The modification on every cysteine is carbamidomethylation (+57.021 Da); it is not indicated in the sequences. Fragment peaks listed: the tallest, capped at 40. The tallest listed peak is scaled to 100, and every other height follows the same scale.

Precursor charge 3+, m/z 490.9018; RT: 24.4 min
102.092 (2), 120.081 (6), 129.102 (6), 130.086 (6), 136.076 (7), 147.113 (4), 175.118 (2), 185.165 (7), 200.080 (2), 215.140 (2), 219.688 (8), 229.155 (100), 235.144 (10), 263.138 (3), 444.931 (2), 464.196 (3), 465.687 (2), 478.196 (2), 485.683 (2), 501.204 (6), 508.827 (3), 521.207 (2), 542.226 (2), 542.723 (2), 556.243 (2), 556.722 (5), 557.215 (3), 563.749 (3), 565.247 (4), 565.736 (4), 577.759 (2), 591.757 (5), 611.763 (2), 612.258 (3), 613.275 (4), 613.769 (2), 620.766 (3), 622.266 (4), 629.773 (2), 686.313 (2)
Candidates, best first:
  VLEGNEQFINAAK plus a calcium ion in place of two protons (+37.947 Da), site not determined (40%)
Marked peaks: y1 147.113 | y11²⁺ 629.773 | y12²⁺ 686.313 | y1-H2O 129.102 | y1-NH3 130.086 | y11-H2O²⁺ 620.766 | a2 185.165 | immonium F 120.081

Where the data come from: Digest: trypsin. Instrument: Q Exactive HF; fragmentation: HCD.